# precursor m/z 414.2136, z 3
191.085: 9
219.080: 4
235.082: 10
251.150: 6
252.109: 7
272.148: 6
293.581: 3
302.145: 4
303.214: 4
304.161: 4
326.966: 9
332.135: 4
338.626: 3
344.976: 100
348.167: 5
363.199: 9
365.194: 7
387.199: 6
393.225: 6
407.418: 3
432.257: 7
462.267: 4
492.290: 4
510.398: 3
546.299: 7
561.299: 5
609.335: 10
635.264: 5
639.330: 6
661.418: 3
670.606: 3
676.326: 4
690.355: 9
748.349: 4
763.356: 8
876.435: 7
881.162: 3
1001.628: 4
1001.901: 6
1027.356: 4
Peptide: LNHLSDEERK 0.99
Modifications: none
Elemental formula: C51H85N17O19
Error: -1.4 ppm
Explained intensity: 17%
Bonds covered: 6 of 9
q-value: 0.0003
From protein: HPr kinase/phosphorylase (hprK, Q8KBZ7)
Precursor neutral mass: 1239.619 Da
Assignments: y4-H2O++ (272.148); y2 (303.214); b3-NH3 (348.167); b3 (365.194); y3 (432.257); y4 (561.299); y5 (676.326); y6 (763.356); y7 (876.435)

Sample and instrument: The sample was sourced from Chlorobaculum tepidum TLS. Sample conditions: material: whole cell lysate; time: 20 hours post incubation. The digest was prepared with trypsin. Method used for fragmentation: HCD.